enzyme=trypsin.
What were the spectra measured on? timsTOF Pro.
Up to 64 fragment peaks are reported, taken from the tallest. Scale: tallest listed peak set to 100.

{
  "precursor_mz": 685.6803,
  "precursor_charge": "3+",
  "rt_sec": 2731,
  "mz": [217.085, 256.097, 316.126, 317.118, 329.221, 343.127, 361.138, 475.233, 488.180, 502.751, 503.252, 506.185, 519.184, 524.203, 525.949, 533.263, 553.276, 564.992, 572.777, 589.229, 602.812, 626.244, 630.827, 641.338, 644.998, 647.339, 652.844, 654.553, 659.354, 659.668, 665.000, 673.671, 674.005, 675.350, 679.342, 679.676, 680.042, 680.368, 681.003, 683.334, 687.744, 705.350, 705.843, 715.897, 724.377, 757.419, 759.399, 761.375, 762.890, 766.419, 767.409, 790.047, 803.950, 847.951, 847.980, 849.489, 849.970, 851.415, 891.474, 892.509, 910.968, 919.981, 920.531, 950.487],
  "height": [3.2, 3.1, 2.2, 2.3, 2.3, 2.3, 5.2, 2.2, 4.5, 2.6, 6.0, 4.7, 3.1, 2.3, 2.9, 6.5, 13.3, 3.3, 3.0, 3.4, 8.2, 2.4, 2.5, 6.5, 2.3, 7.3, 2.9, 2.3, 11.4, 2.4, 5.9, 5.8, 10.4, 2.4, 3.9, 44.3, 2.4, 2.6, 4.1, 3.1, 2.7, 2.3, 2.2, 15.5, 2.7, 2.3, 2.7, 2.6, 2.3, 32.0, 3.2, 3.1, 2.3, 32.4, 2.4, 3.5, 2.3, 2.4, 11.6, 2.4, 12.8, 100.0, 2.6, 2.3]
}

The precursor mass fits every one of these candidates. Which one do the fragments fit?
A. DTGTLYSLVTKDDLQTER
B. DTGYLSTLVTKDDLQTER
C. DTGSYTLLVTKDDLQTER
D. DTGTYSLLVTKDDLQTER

C fits best. Matched b and y ions per candidate: 12 for A, 12 for B, 17 for C and 14 for D.

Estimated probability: 0.99
Fragment annotation:
y4+ 533.263
y6+ 761.375
y8++ 502.751
y9++ 553.276
y10++ 602.812
y11++ 659.354
y12++ 715.897
y13++ 766.419
y14++ 847.951
y15++ 891.474
y16++ 919.981
y17+++ 647.339
b2+ 217.085
b4+ 361.138
b5+ 524.203
b8+ 851.415
b9+ 950.487
b13++ 705.350
y13-H2O++ 757.419
y16-H2O++ 910.968
b3-H2O+ 256.097
b4-H2O+ 343.127
b5-H2O+ 506.185
p-H2O+++ 679.676
VTK internal 329.221